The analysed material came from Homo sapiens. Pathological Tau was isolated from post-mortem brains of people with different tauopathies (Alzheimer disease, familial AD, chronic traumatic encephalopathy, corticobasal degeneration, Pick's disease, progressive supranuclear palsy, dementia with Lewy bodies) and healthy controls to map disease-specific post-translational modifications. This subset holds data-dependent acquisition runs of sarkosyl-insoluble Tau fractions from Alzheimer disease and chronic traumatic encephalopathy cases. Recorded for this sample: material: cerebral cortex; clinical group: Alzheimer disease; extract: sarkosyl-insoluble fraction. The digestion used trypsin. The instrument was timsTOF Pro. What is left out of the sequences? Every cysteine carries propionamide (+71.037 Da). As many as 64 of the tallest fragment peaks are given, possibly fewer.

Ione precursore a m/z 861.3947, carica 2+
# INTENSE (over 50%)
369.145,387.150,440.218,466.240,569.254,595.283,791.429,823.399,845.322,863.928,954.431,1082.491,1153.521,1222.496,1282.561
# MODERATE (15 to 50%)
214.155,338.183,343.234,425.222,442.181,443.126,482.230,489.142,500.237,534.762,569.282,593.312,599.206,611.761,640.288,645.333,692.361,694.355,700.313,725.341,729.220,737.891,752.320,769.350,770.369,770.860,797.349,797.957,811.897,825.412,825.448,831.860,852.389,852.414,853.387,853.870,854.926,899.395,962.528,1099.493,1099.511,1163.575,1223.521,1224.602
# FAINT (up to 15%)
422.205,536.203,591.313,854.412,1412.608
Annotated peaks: y2 = 338.183, b4-18 = 422.205, b4 = 440.218, y3 = 466.240, b5 = 569.254, y4 = 595.283, b6 = 640.288, y5 = 694.355, y12^2+ = 770.369, y13-17^2+ = 797.349, y6 = 823.399, precursor-18^2+ = 852.389, b8 = 899.395, y7 = 954.431, y8 = 1082.491, y9 = 1153.521, y10 = 1282.561
Proposed peptide: (pyro)-QAKEEAQMEVEQYR, probability 99%
PTMs: cyclisation to pyroglutamate on the N-terminus; Mass error: +1.3 ppm; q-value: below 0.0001; Observed mass: 1720.775 Da